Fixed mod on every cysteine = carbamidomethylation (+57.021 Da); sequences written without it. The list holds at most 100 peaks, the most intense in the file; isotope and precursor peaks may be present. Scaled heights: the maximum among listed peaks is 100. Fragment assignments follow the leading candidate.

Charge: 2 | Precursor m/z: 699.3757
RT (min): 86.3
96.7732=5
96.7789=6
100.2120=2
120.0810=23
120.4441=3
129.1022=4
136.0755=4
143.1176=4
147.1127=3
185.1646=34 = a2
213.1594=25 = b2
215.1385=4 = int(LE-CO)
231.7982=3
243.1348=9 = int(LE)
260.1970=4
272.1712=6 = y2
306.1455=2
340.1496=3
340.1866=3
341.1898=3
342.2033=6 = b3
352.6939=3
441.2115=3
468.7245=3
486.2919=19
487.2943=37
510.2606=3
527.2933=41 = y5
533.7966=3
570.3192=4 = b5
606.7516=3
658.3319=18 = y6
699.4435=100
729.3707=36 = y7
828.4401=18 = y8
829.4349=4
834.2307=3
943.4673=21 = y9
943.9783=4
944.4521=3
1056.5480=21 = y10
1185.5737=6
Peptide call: VLELDVAMPGTPR (secure, 99%)
Chemical formula: C61H104N16O19S
Theoretical neutral mass: 1396.7384 Da
Protein: Organic hydroperoxide resistance protein OhrA (ohrA, O34762)
Species: Bacillus subtilis
Order not shown by the fragments: V1-L2, P9-T11, P12-R13

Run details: The study covers Escherichia coli and Bacillus subtilis subsp. subtilis 6051-HGW. Sample conditions: strain: ATCC 6051; material: cells; medium: Bacillus minimal medium with glucose; treatment: glucose-2-13C labeling; dose: 0% 13C2 glucose (natural abundance). The sample was digested using trypsin. Fragmentation by HCD; spectra measured on Q Exactive Plus.